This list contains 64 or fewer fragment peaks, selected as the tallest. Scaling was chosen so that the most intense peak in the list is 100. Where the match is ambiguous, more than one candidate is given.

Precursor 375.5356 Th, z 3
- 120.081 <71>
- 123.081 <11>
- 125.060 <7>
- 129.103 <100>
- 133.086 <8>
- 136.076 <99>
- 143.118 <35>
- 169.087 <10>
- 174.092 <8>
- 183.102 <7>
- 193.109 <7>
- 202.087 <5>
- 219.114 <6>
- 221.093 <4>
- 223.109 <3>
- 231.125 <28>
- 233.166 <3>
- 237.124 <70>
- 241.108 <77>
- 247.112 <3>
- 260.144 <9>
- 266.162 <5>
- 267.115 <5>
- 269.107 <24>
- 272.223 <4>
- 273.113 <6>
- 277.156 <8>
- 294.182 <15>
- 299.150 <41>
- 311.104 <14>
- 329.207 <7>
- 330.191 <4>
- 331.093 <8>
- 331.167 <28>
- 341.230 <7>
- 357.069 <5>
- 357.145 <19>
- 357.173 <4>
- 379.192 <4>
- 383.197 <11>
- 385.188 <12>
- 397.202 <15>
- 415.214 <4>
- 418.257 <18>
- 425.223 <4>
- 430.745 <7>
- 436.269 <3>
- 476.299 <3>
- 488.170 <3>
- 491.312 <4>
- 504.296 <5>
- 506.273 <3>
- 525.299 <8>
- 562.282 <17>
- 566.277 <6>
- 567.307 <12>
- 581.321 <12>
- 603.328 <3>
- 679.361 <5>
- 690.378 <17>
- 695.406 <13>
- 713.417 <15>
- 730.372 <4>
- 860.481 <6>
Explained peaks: imm. F (120.081); imm. Y (136.076); a2 (237.124); b2-H2O (247.112); y2-NH3 (277.156); y2 (294.182); KHM internal (397.202); y3 (425.223); y7++ (430.745); GIKH internal (436.269); KHMK internal (525.299); y4 (562.282); y5 (690.378); y7 (860.481)
Top hit: TYGIKHMKF - 0.99
Modified residues: none
Monoisotopic mass: 1123.5848 Da
Precursor mass error: +0.1 ppm
Explained intensity: 35%
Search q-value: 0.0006
Measured neutral mass: 1123.585 Da

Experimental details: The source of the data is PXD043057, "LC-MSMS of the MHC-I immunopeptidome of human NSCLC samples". The sample comes from Homo sapiens. Conditions of this sample: material: lung tumor tissue; clinical group: non-small cell lung carcinoma; extract: MHC class I immunoprecipitation (W6/32), eluted peptides. The spectra come from peptides that were not subjected to protease digestion. Which instrument? orbitrap.